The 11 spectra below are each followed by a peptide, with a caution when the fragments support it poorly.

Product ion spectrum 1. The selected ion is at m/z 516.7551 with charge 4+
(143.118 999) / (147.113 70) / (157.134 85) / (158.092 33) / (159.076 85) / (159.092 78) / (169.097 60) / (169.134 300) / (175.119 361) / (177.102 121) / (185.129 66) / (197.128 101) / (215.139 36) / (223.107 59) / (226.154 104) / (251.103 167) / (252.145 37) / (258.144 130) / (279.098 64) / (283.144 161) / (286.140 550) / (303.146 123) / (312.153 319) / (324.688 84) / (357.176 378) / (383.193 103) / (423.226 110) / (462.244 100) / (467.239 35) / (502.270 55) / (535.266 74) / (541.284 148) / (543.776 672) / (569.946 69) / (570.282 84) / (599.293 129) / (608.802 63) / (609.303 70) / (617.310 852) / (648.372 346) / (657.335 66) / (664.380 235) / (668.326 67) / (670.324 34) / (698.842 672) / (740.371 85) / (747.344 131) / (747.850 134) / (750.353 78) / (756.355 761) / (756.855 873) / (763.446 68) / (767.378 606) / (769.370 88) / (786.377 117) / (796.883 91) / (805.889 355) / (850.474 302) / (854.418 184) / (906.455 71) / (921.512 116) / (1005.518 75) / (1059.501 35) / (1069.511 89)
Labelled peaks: 143.118 is a1; 158.092 is y1-NH3; 169.097 is internal-AP; 169.134 is internal-PV-CO; 175.119 is y1; 197.128 is internal-PV; 251.103 is internal-DY-CO; 258.144 is a2; 279.098 is internal-DY; 286.140 is b2; 312.153 is internal-PVD; 357.176 is b3; 383.193 is internal-DAPV; 462.244 is y7^2; 467.239 is internal-FYR; 535.266 is y8-NH3^2; 541.284 is y4; 543.776 is y8^2; 569.946 is y13^3; 570.282 is y13^3 iso1; 608.802 is y9-NH3^2; 609.303 is y9-NH3^2 iso1; 617.310 is y9^2; 668.326 is b6; 670.324 is y5; 698.842 is y10^2; 747.344 is y11-H2O^2; 747.850 is y11-H2O^2 iso1; 750.353 is y6-NH3; 756.355 is y11^2; 756.855 is y11^2 iso1; 767.378 is y6; 796.883 is y12-H2O^2; 805.889 is y12^2; 854.418 is y13^2; 906.455 is y7-NH3; 1069.511 is y8-NH3
Match: [Carbamidomethyl]-LDAPVDYFYRPETQHR (0.65) / LD[Carbamidomethyl]APVDYFYRPETQHR (0.05)
The fragments leave the site open.
Measured neutral mass: 2062.991 Da

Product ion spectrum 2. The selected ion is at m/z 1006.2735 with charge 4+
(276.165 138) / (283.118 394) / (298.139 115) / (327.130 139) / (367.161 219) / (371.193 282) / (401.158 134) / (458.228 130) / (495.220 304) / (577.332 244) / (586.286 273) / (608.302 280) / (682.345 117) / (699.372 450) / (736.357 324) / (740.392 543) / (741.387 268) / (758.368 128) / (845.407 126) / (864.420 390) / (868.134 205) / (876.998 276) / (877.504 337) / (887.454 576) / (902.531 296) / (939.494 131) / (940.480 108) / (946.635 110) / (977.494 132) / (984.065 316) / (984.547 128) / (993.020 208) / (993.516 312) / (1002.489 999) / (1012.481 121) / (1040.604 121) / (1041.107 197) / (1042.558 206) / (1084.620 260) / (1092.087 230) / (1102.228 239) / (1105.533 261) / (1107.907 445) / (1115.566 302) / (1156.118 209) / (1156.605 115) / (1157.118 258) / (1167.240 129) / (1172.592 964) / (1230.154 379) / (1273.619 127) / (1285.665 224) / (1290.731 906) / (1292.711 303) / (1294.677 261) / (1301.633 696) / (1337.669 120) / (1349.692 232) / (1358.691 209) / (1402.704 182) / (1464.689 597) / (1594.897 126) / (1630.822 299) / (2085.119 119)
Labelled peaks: 367.161 is internal-PGPD; 371.193 is b3; 458.228 is b4; 495.220 is internal-PGPDQ; 586.286 is b5; 608.302 is internal-PGPDQL; 682.345 is b6-NH3; 699.372 is b6; 946.635 is y8; 993.020 is y16^2; 993.516 is y16^2 iso1; 1042.558 is y17^2; 1092.087 is y18^2; 1156.605 is y19^2; 1230.154 is y20^2; 1285.665 is y21-NH3^2; 1349.692 is y22-NH3^2; 1464.689 is b25^2; 1594.897 is y13
Match: LQESQLPGPDQLQQFQ[Deamidated]VVC[Carbamidomethyl]ETEEDKFLLLYALLK at M+1 (0.40) / LQESQLPGPDQLQQFQVVC[Carbamidomethyl]ETEEDKFLLLYALLK at M+2 (0.35) / LQESQLPGPDQLQ[Deamidated]QFQVVC[Carbamidomethyl]ETEEDKFLLLYALLK at M+1 (0.05)
A deamidated peptide is hard to tell from a heavier isotope of the unmodified one.
Measured neutral mass: 4021.065 Da (M+1 peak)

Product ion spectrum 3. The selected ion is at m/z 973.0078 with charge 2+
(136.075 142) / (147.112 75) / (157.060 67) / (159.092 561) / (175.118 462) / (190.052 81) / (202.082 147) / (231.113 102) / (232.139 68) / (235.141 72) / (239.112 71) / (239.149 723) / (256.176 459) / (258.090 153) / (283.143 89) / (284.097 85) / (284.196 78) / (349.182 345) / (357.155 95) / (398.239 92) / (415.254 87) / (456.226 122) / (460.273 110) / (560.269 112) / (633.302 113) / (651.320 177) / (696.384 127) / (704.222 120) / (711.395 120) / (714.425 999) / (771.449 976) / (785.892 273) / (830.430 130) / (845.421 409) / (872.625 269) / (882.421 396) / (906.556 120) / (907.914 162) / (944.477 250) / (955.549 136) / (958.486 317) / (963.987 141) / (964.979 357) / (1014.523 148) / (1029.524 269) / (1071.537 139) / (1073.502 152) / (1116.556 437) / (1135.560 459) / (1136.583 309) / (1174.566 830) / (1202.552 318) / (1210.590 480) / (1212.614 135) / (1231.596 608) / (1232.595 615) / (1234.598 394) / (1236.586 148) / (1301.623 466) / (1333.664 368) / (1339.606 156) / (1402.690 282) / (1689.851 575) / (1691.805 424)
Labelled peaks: 136.075 is imm. Y; 175.118 is y1; 239.149 is b2-NH3; 256.176 is b2; 357.155 is internal-PC[Carbamidomethyl]V; 456.226 is internal-PC[Carbamidomethyl]VV; 711.395 is b6; 714.425 is y6; 845.421 is y15^2; 963.987 is precursor-H2O^2; 1014.523 is y9; 1071.537 is y10; 1231.596 is b11; 1232.595 is b11 iso1; 1234.598 is y11; 1333.664 is y12; 1689.851 is y15
Match: VRPC[Carbamidomethyl]VVYGGAD[Carbamidomethyl]IGQQIR (0.30)
Measured neutral mass: 1944.001 Da

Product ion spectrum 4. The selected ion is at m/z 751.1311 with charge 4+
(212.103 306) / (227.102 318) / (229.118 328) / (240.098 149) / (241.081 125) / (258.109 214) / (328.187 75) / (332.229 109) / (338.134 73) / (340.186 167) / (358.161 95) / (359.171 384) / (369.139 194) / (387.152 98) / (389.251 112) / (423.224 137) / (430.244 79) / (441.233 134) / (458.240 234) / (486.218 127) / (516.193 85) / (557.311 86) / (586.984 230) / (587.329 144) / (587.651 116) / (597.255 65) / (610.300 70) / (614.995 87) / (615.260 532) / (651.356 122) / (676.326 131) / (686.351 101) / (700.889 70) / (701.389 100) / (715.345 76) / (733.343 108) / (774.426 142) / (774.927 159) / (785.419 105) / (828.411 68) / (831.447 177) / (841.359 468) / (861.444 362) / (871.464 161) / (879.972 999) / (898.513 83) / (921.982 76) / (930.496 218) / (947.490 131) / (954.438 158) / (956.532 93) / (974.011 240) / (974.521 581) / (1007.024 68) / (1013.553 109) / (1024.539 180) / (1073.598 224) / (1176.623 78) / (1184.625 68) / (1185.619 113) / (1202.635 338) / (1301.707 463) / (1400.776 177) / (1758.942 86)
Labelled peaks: 212.103 is internal-PN; 227.102 is internal-EP; 229.118 is b2; 240.098 is internal-EQ-H2O; 258.109 is internal-EQ; 328.187 is internal-VVE; 332.229 is y2; 340.186 is internal-PEL; 358.161 is b3; 359.171 is internal-PNF; 369.139 is internal-EEQ-H2O; 387.152 is internal-EEQ; 389.251 is y3; 441.233 is internal-PELT; 458.240 is internal-PNFV; 486.218 is b4; 516.193 is internal-EEQE; 557.311 is internal-PNFVV; 586.984 is y15^3; 597.255 is b5-H2O; 615.260 is b5; 651.356 is y11^2; 686.351 is internal-PNFVVE; 700.889 is y12^2; 701.389 is y12^2 iso1; 715.345 is y6-H2O; 733.343 is y6; 774.426 is y13^2; 774.927 is y13^2 iso1; 831.447 is y14^2; 841.359 is b7; 861.444 is y7; 871.464 is y15-NH3^2; 879.972 is y15^2; 921.982 is y16-NH3^2; 930.496 is y16^2; 954.438 is b8; 974.011 is y17^2; 974.521 is y8; 1024.539 is y18^2; 1073.598 is y9; 1184.625 is y10-H2O; 1185.619 is y10-NH3; 1202.635 is y10; 1301.707 is y11; 1400.776 is y12; 1758.942 is y15
Match: VEEQEPELTSTPNFVVEVIKNDDGK[Carbamidomethyl]K (0.50) / VEEQEPELTSTPNFVVEVIK[Carbamidomethyl]NDDGKK (0.10)
The fragments leave the site open.
Measured neutral mass: 3000.495 Da

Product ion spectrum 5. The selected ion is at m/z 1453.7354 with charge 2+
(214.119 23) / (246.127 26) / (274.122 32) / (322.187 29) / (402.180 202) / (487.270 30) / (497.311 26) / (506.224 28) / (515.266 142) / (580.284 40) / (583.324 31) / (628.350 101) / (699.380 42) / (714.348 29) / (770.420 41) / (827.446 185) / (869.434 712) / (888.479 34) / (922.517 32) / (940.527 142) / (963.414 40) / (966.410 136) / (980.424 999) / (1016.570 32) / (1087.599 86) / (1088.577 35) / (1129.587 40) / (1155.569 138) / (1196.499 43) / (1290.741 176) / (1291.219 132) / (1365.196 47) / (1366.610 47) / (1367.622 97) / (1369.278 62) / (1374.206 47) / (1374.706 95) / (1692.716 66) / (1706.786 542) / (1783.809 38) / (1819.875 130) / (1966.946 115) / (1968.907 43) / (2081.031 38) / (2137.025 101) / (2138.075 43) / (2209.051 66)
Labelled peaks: 246.127 is a2; 274.122 is b2; 322.187 is y2; 402.180 is b3; 487.270 is a4; 515.266 is b4; 580.284 is y5; 628.350 is b5; 699.380 is b6; 770.420 is b7; 827.446 is b8; 922.517 is b9-H2O; 940.527 is b9; 980.424 is y8; 1087.599 is b10; 1196.499 is y10; 1365.196 is y26-NH3^2; 1366.610 is y12; 1706.786 is y16; 1819.875 is y17; 1966.946 is y18; 2137.025 is y20
Match: C[Carbamidomethyl]LQILAAGLFLPGSVGITDPC[Carbamidomethyl]E[Methyl]SGNFR (0.80) / C[Carbamidomethyl]LQILAAGLFLPGSVGITD[Methyl]PC[Carbamidomethyl]ESGNFR (0.05)
The fragments leave the site open.
Protein's organism: Homo sapiens
Measured neutral mass: 2905.456 Da

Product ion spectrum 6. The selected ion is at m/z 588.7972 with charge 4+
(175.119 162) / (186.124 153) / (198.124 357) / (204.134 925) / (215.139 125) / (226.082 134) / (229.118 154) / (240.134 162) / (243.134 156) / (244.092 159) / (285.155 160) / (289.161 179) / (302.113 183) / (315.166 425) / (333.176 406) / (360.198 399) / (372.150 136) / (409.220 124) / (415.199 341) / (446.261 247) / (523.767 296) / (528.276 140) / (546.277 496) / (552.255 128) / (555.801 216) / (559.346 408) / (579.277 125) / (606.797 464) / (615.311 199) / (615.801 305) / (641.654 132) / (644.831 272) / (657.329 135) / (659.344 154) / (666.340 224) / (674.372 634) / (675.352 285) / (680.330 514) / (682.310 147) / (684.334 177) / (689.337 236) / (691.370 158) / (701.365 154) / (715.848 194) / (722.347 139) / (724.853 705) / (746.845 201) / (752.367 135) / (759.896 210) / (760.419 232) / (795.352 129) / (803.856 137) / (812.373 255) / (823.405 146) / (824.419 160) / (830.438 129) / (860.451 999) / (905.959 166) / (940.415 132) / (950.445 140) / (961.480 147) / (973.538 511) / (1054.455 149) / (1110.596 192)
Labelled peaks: 186.124 is y2-H2O; 204.134 is y2; 285.155 is b2; 315.166 is y3-H2O; 333.176 is y3; 372.150 is internal-NEQ; 409.220 is internal-HASI; 415.199 is internal-LWD; 446.261 is y4; 552.255 is internal-HLWD; 555.801 is y9^2; 559.346 is y5; 674.372 is y6; 860.451 is y7; 905.959 is y15^2; 961.480 is y16-NH3^2; 973.538 is y8; 1110.596 is y9
Match: [Carbamidomethyl]-LNEQYEHASIHLWDLLEGK (0.65)
Measured neutral mass: 2351.160 Da

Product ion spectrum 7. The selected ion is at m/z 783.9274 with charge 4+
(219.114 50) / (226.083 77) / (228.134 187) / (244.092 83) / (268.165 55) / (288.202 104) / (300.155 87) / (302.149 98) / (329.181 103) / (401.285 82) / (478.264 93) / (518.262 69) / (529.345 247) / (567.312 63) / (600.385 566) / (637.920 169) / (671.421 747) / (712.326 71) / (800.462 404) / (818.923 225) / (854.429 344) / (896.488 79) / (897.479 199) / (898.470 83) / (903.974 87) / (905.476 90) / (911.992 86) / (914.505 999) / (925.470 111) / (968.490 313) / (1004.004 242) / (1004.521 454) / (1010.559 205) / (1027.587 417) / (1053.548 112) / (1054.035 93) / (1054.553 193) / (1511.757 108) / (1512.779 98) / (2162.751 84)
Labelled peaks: 226.083 is internal-NE-H2O; 228.134 is internal-LN; 244.092 is internal-NE; 268.165 is internal-GLP; 288.202 is y2; 300.155 is b3; 401.285 is y3; 478.264 is b5-H2O; 529.345 is y4; 567.312 is b6; 600.385 is y5; 671.421 is y6; 800.462 is y7; 896.488 is y8-H2O; 897.479 is y8-NH3; 914.505 is y8; 968.490 is b18^2; 1004.004 is b19^2; 1010.559 is y9-NH3; 1027.587 is y9; 1053.548 is b20^2
Match: EGLPVALDKH[Carbamidomethyl]ILGFDTGDAVLNEAAQILR (0.10) / EGLPVALDK[Carbamidomethyl]HILGFDTGDAVLNEAAQILR (0.10) / EGLPVALDKHILGFDTGD[Carbamidomethyl]AVLNEAAQILR (0.05) / EGLPVALDKHILGFD[Carbamidomethyl]TGDAVLNEAAQILR (0.05)
The fragments leave the site open.
Measured neutral mass: 3131.680 Da

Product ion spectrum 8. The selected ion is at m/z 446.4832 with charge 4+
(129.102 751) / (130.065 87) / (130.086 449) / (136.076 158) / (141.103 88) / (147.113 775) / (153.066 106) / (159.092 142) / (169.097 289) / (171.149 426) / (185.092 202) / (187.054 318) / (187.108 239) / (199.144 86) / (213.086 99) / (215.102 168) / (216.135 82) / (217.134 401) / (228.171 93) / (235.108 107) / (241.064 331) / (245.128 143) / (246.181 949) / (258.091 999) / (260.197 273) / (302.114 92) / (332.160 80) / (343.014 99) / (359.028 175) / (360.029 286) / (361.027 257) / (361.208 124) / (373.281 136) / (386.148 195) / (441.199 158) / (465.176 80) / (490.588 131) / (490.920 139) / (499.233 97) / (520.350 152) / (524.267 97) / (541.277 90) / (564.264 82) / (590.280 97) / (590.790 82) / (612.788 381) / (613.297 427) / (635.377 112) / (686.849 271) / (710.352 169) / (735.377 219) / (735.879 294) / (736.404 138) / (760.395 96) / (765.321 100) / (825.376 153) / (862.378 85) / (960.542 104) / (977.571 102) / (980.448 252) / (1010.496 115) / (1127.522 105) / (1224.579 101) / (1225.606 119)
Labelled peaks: 129.102 is y1-H2O; 130.086 is y1-NH3; 136.076 is imm. Y; 147.113 is y1; 159.092 is imm. W; 171.149 is a2; 199.144 is b2; 228.171 is y2-H2O; 246.181 is y2; 332.160 is internal-PFS; 361.208 is y3; 465.176 is internal-DWY; 490.588 is y11^3; 490.920 is y11^3 iso1; 524.267 is y4; 686.849 is y10^2; 710.352 is y5; 735.377 is y11^2; 735.879 is y11^2 iso1; 760.395 is internal-PFSKK[Carbamidomethyl]D; 825.376 is y6; 1010.496 is y7
Match: VVDPFSKK[Carbamidomethyl]DWYDVK (0.70)
Measured neutral mass: 1781.904 Da

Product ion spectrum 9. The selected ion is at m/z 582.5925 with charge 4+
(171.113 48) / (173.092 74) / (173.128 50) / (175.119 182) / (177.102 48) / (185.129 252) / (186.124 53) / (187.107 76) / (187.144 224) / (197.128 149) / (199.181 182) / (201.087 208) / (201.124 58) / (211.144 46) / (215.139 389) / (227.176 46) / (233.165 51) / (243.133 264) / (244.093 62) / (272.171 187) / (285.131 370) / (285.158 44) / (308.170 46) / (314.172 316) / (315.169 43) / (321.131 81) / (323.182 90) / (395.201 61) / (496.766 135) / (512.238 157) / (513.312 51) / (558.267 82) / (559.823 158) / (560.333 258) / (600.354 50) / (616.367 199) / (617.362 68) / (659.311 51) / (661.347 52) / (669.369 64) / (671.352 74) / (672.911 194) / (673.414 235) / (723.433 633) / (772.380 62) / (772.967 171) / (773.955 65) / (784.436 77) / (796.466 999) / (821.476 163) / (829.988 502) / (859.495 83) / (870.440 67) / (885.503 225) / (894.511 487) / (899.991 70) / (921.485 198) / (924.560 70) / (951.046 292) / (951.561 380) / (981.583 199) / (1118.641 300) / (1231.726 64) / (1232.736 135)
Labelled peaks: 173.092 is internal-AE-CO; 173.128 is internal-VT-CO; 175.119 is y1; 185.129 is b2; 187.107 is internal-VS; 187.144 is internal-TL-CO; 197.128 is internal-PV; 199.181 is internal-LL-CO; 201.087 is internal-AE; 201.124 is internal-VT; 215.139 is internal-TL; 227.176 is internal-LL; 243.133 is internal-EL; 244.093 is internal-EN; 272.171 is y2; 314.172 is b3; 315.169 is internal-NVT; 323.182 is internal-HK[Carbamidomethyl]; 513.312 is y4; 559.823 is y9^2; 616.367 is y10^2; 672.911 is y11^2; 673.414 is y11^2 iso1; 723.433 is y12^2; 772.967 is y13^2; 796.466 is y7; 821.476 is y14-NH3^2; 829.988 is y14^2; 885.503 is y15-H2O^2; 894.511 is y15^2; 951.046 is y16^2; 981.583 is y8; 1118.641 is y9; 1231.726 is y10
Match: IAELLENVTLIHK[Carbamidomethyl]PVSLQPR (0.45) / IAELLENVTLIH[Carbamidomethyl]KPVSLQPR (0.30)
The fragments leave the site open.
Measured neutral mass: 2326.341 Da

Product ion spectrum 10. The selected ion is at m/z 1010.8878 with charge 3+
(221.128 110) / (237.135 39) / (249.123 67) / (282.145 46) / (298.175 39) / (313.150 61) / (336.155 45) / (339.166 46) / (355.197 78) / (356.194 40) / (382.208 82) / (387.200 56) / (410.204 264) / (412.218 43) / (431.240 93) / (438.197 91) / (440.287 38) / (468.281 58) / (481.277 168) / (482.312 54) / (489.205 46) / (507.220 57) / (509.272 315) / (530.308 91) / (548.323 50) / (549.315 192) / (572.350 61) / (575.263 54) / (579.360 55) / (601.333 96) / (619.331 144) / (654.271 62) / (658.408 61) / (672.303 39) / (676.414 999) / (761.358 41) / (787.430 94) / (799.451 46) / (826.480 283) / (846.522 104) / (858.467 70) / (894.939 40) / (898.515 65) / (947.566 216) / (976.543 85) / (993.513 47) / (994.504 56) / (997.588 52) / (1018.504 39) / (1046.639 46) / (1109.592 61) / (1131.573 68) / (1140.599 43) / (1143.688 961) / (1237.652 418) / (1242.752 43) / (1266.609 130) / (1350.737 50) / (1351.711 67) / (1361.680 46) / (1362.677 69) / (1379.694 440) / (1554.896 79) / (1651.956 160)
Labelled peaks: 221.128 is a2; 237.135 is internal-HV; 249.123 is b2; 282.145 is internal-PPS; 298.175 is internal-PVT; 313.150 is internal-PSGA; 336.155 is b3; 339.166 is internal-PPSG; 355.197 is internal-PVTG; 387.200 is internal-SK[Carbamidomethyl]N; 410.204 is internal-PPSGA; 412.218 is internal-PSGAV; 431.240 is internal-PPHV; 468.281 is internal-PVTGI; 482.312 is y4; 509.272 is internal-PPSGAV; 530.308 is internal-PPHVV; 572.350 is y11^2; 575.263 is b5-H2O; 579.360 is y5; 676.414 is y6; 761.358 is b7-H2O; 826.480 is y17^2; 846.522 is y8; 894.939 is b17^2; 947.566 is y9; 1046.639 is y10; 1143.688 is y11; 1242.752 is y12; 1266.609 is b11; 1361.680 is b12-H2O; 1362.677 is b12-NH3; 1379.694 is b12; 1554.896 is y16; 1651.956 is y17
Match: TFSWASVTSK[Carbamidomethyl]NLPPSGAVPVTGIPPHVVK (0.35)
Measured neutral mass: 3029.642 Da

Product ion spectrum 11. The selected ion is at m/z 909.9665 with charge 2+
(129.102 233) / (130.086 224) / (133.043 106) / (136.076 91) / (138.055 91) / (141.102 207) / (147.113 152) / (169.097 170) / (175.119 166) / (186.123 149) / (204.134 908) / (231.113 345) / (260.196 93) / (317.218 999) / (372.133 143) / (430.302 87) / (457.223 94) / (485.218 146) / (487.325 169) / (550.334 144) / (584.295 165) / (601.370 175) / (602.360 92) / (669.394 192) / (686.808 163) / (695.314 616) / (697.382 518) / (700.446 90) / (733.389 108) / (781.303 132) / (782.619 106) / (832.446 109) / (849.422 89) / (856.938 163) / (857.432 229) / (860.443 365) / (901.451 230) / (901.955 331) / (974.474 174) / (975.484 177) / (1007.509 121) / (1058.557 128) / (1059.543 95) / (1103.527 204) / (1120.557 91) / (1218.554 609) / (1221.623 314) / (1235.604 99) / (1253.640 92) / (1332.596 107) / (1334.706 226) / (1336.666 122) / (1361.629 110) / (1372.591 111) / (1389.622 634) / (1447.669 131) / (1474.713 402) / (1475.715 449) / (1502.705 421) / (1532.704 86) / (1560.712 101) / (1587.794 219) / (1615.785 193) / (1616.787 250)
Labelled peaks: none
Match: unassigned
Measured neutral mass: 1817.918 Da

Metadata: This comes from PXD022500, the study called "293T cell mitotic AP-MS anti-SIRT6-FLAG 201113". In terms of species, the sample is from Homo sapiens. The sample: strain: HEK293T; material: cells; treatment: paclitaxel (mitotic arrest); time: mitosis; medium: DMEM with 10% fetal bovine serum; extract: anti-FLAG immunoprecipitation, in-gel digest. Protein digestion was performed with trypsin. Measured on Q Exactive HF (HCD).